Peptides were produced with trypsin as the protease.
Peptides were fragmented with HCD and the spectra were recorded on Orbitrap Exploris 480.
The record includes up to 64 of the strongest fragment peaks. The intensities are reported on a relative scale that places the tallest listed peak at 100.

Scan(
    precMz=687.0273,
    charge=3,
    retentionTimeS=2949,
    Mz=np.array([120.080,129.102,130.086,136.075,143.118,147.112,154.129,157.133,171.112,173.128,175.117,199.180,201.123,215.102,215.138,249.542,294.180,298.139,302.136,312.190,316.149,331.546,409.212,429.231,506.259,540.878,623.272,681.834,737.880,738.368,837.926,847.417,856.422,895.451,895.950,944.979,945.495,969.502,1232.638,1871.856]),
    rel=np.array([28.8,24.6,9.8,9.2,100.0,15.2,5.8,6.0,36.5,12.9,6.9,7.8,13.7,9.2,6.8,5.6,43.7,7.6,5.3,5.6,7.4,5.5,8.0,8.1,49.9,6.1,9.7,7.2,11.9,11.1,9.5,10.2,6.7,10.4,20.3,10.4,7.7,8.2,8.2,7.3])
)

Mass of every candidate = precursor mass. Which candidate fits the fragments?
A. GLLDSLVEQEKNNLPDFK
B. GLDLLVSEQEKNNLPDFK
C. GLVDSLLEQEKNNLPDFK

Answer: C
Matched ions (b and y): 8 for A, 8 for B and 11 for C.

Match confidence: 99%
Fragment annotation: F immonium (120.08), y1-18 (129.10), y1-17 (130.09), a2 (143.12), y1 (147.11), b2 (171.11), int. SL-28 (173.13), int. SL (201.12), int. VD (215.10), y2 (294.18), int. DSL-18 (298.14), int. VDS (302.14), int. DSL (316.15), y3 (409.21), int. DSLL (429.23), y4 (506.26), y12(2+) (737.88), y14(2+) (837.93), y7 (847.42), y15(2+) (895.45), y15(2+) isotope (895.95), y16(2+) (944.98), y10 (1232.64)